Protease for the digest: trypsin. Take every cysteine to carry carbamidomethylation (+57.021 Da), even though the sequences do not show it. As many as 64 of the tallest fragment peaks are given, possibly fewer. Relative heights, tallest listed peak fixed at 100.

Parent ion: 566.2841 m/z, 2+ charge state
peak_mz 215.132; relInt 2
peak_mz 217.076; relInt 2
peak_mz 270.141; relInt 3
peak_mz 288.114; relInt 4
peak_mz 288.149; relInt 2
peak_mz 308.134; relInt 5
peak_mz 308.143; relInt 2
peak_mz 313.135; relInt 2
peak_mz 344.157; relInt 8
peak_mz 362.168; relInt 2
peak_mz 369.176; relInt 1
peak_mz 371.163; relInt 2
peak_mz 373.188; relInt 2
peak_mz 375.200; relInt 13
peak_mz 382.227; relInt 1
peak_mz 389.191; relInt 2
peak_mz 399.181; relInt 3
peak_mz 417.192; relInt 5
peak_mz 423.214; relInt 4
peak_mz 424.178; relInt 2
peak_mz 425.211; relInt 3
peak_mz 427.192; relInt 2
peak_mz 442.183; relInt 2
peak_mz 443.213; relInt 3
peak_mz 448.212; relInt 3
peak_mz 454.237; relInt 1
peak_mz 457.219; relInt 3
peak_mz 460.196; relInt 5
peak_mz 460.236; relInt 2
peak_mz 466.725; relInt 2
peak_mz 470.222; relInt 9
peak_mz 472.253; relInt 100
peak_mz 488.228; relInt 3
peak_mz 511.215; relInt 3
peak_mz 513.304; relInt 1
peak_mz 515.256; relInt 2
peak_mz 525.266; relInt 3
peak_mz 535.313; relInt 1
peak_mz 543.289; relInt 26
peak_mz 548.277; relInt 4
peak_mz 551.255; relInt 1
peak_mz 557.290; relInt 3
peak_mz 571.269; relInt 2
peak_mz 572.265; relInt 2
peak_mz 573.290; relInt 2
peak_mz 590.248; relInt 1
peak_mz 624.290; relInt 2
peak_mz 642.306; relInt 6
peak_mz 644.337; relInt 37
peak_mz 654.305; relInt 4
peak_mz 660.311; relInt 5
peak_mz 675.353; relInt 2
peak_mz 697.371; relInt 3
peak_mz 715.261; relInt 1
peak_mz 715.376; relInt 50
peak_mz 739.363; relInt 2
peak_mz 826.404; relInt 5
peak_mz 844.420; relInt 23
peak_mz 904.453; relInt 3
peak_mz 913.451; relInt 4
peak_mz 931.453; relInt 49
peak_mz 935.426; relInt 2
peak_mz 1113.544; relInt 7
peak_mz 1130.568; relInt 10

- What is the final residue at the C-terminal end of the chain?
  Lysine, i.e. K.

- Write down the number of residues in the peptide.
  It contains 11 residues.

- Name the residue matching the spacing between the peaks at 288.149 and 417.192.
  Observed 129.043, residue mass 129.043, matched to glutamate (E).

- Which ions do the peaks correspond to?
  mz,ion
472.253,y4
715.376,y7
931.453,y9
644.337,y6
543.289,y5
844.420,y8
375.200,y3
470.222,b5-H2O
642.306,b7-H2O
660.311,b7
826.404,y8-H2O
417.192,b4
288.114,int. SEA
697.371,y7-H2O
270.141,b3-H2O
399.181,b4-H2O
488.228,b5
457.219,y9-H2O 2+
460.236,a5
739.363,b8-H2O
571.269,b6-H2O
288.149,b3

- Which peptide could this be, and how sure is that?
  SLSEATAPPMK
Confidence: 99%

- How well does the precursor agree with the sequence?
  Taking 566.2894 as the calculated m/z, the error equals -9.3 ppm.

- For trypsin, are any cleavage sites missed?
  The peptide contains none.

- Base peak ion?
  m/z 472.253: y4, the last 4 residues (PPMK), charge 1+.

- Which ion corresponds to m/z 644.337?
  What appears at m/z 644.337 is y6, namely the last 6 residues (TAPPMK), charge 1+.